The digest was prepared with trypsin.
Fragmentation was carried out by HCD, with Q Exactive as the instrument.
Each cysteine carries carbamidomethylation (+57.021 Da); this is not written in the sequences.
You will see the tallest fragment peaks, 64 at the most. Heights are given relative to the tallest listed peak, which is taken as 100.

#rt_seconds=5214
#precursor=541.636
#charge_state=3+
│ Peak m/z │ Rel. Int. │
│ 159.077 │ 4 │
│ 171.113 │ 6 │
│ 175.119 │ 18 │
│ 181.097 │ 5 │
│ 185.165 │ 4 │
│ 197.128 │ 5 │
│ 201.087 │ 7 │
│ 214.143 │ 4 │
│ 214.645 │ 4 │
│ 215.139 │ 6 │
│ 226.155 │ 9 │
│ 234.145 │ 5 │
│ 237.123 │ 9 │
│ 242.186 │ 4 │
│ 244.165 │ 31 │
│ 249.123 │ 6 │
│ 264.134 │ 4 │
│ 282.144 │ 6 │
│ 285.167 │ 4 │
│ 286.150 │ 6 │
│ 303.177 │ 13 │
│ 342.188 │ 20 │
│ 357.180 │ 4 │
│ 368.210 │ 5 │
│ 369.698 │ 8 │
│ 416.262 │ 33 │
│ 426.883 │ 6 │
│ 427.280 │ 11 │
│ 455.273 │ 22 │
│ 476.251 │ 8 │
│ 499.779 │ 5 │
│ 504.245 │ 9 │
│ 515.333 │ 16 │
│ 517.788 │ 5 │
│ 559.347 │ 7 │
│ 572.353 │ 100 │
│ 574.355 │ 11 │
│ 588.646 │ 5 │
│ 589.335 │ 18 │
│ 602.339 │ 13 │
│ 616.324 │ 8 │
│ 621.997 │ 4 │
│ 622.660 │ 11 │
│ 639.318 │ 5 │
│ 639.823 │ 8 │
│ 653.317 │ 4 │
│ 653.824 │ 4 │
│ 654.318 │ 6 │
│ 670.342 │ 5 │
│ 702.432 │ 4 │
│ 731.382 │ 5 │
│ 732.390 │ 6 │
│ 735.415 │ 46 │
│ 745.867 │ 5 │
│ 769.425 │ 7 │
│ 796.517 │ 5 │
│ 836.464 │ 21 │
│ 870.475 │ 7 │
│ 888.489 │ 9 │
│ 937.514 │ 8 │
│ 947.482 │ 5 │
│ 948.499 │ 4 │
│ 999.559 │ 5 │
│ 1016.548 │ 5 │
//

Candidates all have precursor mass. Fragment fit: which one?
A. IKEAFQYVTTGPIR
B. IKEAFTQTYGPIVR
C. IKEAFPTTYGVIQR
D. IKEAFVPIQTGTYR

The answer is C. How many b and y ions does each candidate match? 4 for A, 4 for B, 13 for C and 4 for D.

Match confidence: confident, 99%
Fragment annotation:
y1 175.119
y2 303.177
y3 416.262
y4 515.333
y5 572.353
y6 735.415
y6++ 368.210
y7 836.464
y8 937.514
y9++ 517.788
b2 242.186
b5 589.335
b8 888.489
y2-H2O 285.167
y2-NH3 286.150
y9-H2O 1016.548
b7-H2O 769.425
b8-H2O 870.475
int. EA 201.087
int. KEAF 476.251